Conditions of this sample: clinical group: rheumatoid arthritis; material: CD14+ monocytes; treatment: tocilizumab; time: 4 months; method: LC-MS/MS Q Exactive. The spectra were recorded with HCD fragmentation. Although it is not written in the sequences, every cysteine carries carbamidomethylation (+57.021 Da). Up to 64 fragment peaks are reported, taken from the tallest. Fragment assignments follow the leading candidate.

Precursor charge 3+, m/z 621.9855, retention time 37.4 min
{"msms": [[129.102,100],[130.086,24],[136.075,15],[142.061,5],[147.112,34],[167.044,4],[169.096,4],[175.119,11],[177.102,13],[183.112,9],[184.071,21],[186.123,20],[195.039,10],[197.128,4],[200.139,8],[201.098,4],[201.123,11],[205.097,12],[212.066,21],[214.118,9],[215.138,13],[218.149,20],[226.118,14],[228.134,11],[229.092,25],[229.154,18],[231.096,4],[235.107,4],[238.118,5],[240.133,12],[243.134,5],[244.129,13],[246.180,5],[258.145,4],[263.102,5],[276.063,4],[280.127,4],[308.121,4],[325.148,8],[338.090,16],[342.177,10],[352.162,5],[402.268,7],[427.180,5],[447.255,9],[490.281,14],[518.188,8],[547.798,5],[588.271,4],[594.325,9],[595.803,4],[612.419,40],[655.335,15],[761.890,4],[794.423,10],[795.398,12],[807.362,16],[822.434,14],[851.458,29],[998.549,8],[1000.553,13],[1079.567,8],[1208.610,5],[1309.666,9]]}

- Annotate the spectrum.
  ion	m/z
y1-H2O	129.102
y1-NH3	130.086
immonium Y	136.075
y1	147.112
y2-H2O	200.139
a2	201.098
y2-NH3	201.123
b2-NH3	212.066
y2	218.149
b2	229.092
b3-NH3	325.148
b3	342.177
y4	402.268
y10-H2O++	595.803
y11++	655.335
y13++	761.890
y7	822.434
y9	1079.567
y10	1208.610
y11	1309.666

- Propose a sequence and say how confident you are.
  NNLNVTEEKYQEALAK
Posterior probability: 0.99